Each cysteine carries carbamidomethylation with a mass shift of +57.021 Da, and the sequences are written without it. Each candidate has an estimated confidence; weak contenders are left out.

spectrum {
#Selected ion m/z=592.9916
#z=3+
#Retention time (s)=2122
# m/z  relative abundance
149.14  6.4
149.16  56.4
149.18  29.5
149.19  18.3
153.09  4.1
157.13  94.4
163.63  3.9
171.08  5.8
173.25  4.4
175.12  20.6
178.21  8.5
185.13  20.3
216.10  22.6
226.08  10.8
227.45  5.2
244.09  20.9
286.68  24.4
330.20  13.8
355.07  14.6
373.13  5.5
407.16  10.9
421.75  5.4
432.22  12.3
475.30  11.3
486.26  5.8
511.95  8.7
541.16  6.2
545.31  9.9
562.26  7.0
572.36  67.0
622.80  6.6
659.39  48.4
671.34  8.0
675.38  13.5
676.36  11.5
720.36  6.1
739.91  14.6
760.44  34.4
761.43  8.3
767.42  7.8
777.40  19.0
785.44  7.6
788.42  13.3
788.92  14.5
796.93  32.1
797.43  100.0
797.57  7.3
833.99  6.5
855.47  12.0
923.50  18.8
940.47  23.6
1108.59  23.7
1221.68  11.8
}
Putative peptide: AINEKLGQYTSPTAKR
Estimated confidence: high
Modified residues: none; Theoretical neutral mass: 1775.9530 Da; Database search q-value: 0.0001; Protein: Uncharacterized protein (LOC723314, H9H2P7); Location: 520-535; Neutral mass: 1775.953 Da; Order not shown by the fragments: A1-I2, G7-Q8, T13-K15
Fragment assignments:
y(1): 175.12
y(4): 475.30
y(5): 572.36
y(5)²⁺: 286.68
y(6): 659.39
y(6)²⁺: 330.20
y(7): 760.44
y(8): 923.50
y(10): 1108.59
y(11): 1221.68
y(12)²⁺: 675.38
y(13)²⁺: 739.91
y(14)²⁺: 796.93
b(2): 185.13
y(14)-NH3²⁺: 788.42
a(2): 157.13
int(NE-CO): 216.10
int(NE-H2O): 226.08
int(NE): 244.09

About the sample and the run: Derived from Macaca mulatta. Sample details: material: depleted plasma; health: cortical injury of primary motor cortex; time: 14 days after injury (before second infusion). The digestion used trypsin. Recorded with HCD fragmentation (instrument: Orbitrap Fusion Lumos).